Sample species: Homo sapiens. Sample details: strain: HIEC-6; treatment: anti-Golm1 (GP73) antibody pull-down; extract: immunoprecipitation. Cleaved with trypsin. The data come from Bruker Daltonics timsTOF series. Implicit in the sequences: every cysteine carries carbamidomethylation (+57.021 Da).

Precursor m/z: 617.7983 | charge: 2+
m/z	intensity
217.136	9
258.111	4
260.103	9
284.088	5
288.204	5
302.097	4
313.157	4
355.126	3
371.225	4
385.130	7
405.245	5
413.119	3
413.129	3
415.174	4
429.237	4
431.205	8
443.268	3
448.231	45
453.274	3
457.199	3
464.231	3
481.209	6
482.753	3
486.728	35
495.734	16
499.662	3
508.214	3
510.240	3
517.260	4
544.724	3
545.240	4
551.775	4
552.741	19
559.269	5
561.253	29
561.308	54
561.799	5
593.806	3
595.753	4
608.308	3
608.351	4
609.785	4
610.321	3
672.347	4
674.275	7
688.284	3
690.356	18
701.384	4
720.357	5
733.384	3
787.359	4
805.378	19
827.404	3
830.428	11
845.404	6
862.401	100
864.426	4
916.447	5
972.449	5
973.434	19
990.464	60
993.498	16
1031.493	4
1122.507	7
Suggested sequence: LMQGDEICLR - 99%
PTMs: only the fixed ones
Calculated monoisotopic mass: 1233.5846 Da
Error: -2.0 ppm
Matched intensity: 72%
Backbone bonds with an ion: 8 of 9
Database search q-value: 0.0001
From protein: Regulator of nonsense transcripts 1 (UPF1, Q92900)
Protein positions: 367-376
Measured neutral mass: 1233.582 Da
Residues whose order the peaks leave open: L9-R10
Peak identities:
217.136	9	a2
258.111	4	?
260.103	9	internal MQ
284.088	5	internal GDE-H2O
288.204	5	y2
302.097	4	internal GDE
313.157	4	?
355.126	3	?
371.225	4	?
385.130	7	?
405.245	5	?
413.119	3	?
413.129	3	?
415.174	4	?
429.237	4	?
431.205	8	y3-NH3
443.268	3	?
448.231	45	y3
453.274	3	?
457.199	3	?
464.231	3	?
481.209	6	?
482.753	3	?
486.728	35	y8-H2O++
495.734	16	y8++
499.662	3	?
508.214	3	?
510.240	3	?
517.260	4	?
544.724	3	?
545.240	4	b5
551.775	4	?
552.741	19	y9-NH3++
559.269	5	?
561.253	29	y9++
561.308	54	y4
561.799	5	?
593.806	3	?
595.753	4	?
608.308	3	?
608.351	4	?
609.785	4	?
610.321	3	?
672.347	4	y5-H2O
674.275	7	b6
688.284	3	?
690.356	18	y5
701.384	4	?
720.357	5	?
733.384	3	?
787.359	4	b7
805.378	19	y6
827.404	3	?
830.428	11	?
845.404	6	?
862.401	100	y7
864.426	4	?
916.447	5	?
972.449	5	y8-H2O
973.434	19	y8-NH3
990.464	60	y8
993.498	16	?
1031.493	4	?
1122.507	7	?